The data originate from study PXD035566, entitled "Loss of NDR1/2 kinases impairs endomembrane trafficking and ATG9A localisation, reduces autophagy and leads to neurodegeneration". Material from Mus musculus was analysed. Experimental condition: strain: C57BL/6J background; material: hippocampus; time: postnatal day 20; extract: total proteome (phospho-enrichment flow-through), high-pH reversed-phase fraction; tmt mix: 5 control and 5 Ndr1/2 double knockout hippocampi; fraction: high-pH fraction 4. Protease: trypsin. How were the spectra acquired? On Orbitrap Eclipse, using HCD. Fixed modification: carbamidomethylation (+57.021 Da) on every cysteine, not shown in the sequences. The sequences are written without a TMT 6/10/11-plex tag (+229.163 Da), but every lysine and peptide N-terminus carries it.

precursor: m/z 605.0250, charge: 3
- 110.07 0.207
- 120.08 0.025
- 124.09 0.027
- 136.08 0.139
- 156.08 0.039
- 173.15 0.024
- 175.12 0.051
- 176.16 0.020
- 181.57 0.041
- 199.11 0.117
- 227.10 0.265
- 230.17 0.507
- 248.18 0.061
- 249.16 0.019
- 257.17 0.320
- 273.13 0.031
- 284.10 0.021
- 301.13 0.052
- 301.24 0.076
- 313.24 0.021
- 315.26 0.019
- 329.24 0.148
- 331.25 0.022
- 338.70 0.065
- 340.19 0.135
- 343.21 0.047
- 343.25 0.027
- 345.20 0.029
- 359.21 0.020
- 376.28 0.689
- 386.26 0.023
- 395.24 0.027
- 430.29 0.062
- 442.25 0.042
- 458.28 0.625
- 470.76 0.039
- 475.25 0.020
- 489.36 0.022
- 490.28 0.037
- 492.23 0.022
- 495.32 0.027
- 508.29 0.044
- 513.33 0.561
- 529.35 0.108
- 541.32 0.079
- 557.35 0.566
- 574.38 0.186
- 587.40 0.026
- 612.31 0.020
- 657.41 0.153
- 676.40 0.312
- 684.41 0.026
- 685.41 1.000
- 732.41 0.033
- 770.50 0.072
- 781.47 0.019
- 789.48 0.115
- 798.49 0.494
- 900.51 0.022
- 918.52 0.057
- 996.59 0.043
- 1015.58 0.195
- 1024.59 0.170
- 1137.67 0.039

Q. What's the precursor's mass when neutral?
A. Subtract 1.00728 from the m/z and multiply the result by 3: 1812.053 Da.

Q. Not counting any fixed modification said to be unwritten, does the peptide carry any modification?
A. Modifications to report: none.

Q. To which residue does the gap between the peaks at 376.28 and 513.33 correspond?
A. The separation is 137.05, consistent with histidine (H) at residue mass 137.06.

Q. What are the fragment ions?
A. y1 = 376.28 | y2 = 513.33 | y2(2+) = 257.17 | y3 = 676.40 | y3(2+) = 338.70 | y4 = 789.48 | y4(2+) = 395.24 | y5 = 918.52 | y6 = 1015.58 | y6(2+) = 508.29 | b1 = 329.24 | b2 = 458.28 | b3 = 557.35 | b4 = 685.41 | b5 = 798.49 | b7 = 1024.59 | b8 = 1137.67 | y2-H2O = 495.32 | y5-H2O = 900.51 | b5-NH3 = 781.47 | a1 = 301.24 | a2 = 430.29 | a3 = 529.35 | a4 = 657.41 | a5 = 770.50 | a7 = 996.59 | int. PE-CO = 199.11 | int. PE = 227.10 | int. YH-CO = 273.13 | int. YH = 301.13 | int. LPE = 340.19 | H immonium = 110.07 | Y immonium = 136.08 | cleaved tag = 230.17

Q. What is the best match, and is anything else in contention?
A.
  VEVQLPELYHK | 99%

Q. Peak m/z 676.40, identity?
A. The signal at m/z 676.40 is annotated y3: the last 3 residues (YHK), charge 1+.